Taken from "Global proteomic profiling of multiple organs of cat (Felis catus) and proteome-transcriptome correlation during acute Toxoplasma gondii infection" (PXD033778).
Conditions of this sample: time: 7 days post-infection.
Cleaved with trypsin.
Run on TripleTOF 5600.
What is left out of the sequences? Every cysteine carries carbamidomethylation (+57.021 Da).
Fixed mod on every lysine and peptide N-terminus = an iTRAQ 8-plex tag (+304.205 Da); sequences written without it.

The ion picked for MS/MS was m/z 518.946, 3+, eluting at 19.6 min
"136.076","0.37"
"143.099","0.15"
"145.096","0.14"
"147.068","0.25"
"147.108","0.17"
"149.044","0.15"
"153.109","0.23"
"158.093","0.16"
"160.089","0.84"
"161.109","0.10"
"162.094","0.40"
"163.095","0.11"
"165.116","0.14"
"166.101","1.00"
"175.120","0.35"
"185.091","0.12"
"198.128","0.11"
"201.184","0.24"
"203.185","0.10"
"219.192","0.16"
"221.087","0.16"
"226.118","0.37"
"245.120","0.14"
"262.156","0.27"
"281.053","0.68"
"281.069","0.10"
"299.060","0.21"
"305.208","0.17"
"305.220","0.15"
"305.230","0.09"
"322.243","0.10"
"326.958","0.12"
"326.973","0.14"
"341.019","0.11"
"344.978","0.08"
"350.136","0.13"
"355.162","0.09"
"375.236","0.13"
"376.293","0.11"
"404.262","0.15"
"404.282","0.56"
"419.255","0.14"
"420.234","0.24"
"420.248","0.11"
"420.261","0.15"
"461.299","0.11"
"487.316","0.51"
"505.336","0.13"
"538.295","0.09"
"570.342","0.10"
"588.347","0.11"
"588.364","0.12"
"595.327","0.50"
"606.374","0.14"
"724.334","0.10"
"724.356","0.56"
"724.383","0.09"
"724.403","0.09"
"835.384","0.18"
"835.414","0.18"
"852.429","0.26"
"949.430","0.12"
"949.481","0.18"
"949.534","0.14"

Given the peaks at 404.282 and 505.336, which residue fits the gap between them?
The interval measures 101.054 and matches threonine (T), residue mass 101.048.

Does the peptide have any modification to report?
No, there is none to report.

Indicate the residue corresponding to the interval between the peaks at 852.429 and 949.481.
The interval measures 97.052 and matches proline (P), residue mass 97.053.

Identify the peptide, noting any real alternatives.
* VTTPQEGYISR (0.90)

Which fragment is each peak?
175.120	y1
262.156	y2
375.236	y3
538.295	y4
595.327	y5
724.356	y6
852.429	y7
949.481	y8
404.282	b1
505.336	b2
606.374	b3
158.093	y1-NH3
245.120	y2-NH3
835.384	y7-NH3
487.316	b2-H2O
588.364	b3-H2O
376.293	a1
350.136	internal EGY
355.162	internal PQE
136.076	imm Y

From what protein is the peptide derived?
Protein MON2 homolog (MON2, A0ABI7XLF8), residues 1598 to 1608.

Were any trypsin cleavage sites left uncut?
None were missed.

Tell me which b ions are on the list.
b1, b2 and b3.

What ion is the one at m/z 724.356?
m/z 724.356 is identified as y6, representing the last 6 residues (EGYISR), charge 1+.